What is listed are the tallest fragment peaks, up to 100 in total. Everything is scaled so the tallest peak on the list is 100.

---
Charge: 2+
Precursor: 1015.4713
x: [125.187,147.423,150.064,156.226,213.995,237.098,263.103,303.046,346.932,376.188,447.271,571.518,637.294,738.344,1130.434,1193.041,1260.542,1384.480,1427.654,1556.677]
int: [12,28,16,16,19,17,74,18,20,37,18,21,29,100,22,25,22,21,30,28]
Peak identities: 637.294 -> y5 | 738.344 -> y6 +T | 263.103 -> b2 +FD | 376.188 -> b3 +I
Proposed sequence: FDIVETC(cam)QWITNNDFK (90%)
Formula: C91H132N22O29S | Monoisotopic mass: 2028.9251 Da | Precursor mass error: +1.4 ppm | Intensity explained: 42% | Backbone bonds with an ion: 4 of 15 | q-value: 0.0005 | Organism: Trichoplusia ni | Residues whose order the peaks leave open: F1-D2, V4-I10, N12-K16

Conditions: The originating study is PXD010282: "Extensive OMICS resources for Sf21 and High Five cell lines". The study covers Spodoptera frugiperda and Trichoplusia ni. Conditions of this sample: strain: High Five; material: cells; extract: tryptic peptides, high pH reversed-phase prefractionated; method: MaxQuant Andromeda peak list, HCD FTMS. Peptides were produced with trypsin as the protease. Multiply charged fragments may be listed at their singly charged m/z, since the data were charge-deconvoluted.